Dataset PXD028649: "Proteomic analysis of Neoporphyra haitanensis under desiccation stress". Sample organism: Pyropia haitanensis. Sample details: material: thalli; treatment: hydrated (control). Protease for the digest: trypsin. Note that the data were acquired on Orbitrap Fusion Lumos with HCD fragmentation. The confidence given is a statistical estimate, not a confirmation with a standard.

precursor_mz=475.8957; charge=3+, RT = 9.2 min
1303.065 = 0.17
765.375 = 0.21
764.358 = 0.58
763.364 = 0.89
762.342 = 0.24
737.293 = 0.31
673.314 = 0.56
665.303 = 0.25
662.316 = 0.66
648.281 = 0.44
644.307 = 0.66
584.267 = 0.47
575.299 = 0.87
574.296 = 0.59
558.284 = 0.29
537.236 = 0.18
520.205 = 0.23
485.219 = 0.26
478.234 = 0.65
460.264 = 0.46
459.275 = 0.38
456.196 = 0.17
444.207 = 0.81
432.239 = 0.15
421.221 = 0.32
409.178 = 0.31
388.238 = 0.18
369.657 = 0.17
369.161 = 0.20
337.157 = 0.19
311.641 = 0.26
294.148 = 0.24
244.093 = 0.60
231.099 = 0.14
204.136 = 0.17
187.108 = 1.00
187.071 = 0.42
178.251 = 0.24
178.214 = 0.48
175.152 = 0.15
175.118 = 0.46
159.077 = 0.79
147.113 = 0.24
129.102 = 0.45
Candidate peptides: {"KFSDPSVQQDM(+15.99)K": "99%"}
Mods: oxidation on M11
Chemical formula: C60H96N16O22S
Monoisotopic mass: 1424.6606 Da
Precursor mass error: +3.3 ppm
Bonds covered: 7 of 11
Order not shown by the fragments: K1-D4, P5-S6
Explained peaks: y1-18 129.10, y1 147.11, y2 294.15, y3 409.18, b4 478.23, y4-17 520.21, y4 537.24, b6-18 644.31, b6 662.32, y5 665.30, y6 764.36